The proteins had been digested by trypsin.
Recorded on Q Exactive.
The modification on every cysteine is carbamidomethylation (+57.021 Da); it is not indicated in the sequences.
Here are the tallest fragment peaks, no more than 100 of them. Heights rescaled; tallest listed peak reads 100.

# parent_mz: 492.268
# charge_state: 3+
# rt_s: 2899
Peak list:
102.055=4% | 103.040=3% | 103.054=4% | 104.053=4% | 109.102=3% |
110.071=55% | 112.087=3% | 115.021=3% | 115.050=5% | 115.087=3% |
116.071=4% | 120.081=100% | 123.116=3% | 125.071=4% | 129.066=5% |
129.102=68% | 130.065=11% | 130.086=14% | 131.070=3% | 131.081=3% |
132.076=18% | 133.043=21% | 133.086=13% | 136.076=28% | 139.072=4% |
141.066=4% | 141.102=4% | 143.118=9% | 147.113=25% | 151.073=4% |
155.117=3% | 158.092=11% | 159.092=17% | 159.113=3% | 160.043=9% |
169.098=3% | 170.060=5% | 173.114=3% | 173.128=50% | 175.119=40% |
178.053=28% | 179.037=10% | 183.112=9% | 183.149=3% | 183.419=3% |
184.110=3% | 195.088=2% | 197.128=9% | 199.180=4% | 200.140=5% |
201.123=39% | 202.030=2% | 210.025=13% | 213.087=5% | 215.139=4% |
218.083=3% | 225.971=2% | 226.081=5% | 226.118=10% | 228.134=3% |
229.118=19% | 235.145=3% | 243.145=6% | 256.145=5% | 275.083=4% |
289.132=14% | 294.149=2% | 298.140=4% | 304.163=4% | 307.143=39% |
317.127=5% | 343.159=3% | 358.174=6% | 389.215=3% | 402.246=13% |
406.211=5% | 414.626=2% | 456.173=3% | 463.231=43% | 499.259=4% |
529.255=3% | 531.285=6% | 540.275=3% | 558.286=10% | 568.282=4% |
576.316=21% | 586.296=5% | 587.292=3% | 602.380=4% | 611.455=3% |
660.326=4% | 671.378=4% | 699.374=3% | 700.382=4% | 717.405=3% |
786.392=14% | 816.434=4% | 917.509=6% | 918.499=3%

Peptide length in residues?
13 residues long.

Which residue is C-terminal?
That is lysine (K).

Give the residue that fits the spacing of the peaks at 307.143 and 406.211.
That is a gap of 99.068, so it matches valine (V) (residue mass 99.068).

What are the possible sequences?
NKDTVLDIIGVCK (firm, 99%)

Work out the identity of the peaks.
y1-H2O at 129.10, y4 at 463.23, y2 at 307.14, y1 at 147.11, imm(C(cam)) at 133.04, y5 at 576.32, y1-NH3 at 130.09, b7 at 786.39, y2-H2O at 289.13, b5 at 558.29, b2-NH3 at 226.12, b3 at 358.17, b2 at 243.15, y8 at 917.51, y3 at 406.21, b6 at 671.38, b5-H2O at 540.28